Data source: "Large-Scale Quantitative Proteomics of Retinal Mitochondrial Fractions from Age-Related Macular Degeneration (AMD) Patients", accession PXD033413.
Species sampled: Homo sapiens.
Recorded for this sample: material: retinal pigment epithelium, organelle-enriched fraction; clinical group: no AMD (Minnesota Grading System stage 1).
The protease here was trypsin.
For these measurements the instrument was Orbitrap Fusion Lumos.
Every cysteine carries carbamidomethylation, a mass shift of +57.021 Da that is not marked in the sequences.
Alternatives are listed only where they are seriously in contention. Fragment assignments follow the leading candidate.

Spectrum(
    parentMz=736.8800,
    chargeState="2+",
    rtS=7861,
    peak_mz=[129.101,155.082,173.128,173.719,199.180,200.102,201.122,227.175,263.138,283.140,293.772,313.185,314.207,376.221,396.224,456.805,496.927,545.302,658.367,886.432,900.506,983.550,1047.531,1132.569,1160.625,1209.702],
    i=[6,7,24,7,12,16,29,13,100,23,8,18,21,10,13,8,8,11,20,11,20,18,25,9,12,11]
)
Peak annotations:
b2: 200.102
y2: 263.138
int(QPG): 283.140
b3: 313.185
y3: 376.221
int(PGQL): 396.224
Top candidate: AQLLCTQPGQLPF
Assignment confidence: probable, 90%
Other possibilities: none in contention
PTMs: only the fixed ones
Elemental formula: C66H105N17O19S
Monoisotopic mass: 1471.7493 Da
Explained intensity: 39%
Backbone bonds with an ion: 4 of 12
Protein's organism: Homo sapiens
Observed mass: 1471.745 Da
Termini: one end was not made by the enzyme
Stretches of unproven order: A1-Q2, L4-Q10, P12-F13